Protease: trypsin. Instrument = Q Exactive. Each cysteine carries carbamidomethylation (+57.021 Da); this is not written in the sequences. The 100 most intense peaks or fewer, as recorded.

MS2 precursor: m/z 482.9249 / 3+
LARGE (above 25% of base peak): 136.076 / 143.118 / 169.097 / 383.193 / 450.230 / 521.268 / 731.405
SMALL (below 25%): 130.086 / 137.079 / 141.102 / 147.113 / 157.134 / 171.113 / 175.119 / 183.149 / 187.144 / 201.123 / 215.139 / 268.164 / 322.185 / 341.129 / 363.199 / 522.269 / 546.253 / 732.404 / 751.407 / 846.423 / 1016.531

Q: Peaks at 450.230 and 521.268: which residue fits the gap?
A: Delta = 71.038; match: alanine (A) (residue mass 71.037).

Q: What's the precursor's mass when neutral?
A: Subtract 1.00728 from the m/z and multiply the result by 3: 1445.753 Da.

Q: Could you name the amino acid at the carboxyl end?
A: Residue: arginine (R).

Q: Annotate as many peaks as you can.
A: 175.12 (y1), 363.20 (y3), 450.23 (y4), 521.27 (y5), 731.41 (y7), 846.42 (y8), 1016.53 (y10), 171.11 (b2), 143.12 (a2), 141.10 (internal PA-28), 169.10 (internal PA), 268.16 (internal PAV), 383.19 (internal PAVD), 136.08 (imm(Y)), 137.08 (imm(Y)+i), 522.27 (y5+i), 732.40 (y7+i)

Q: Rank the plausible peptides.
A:
1) GIYPAVDPLASTSR, confident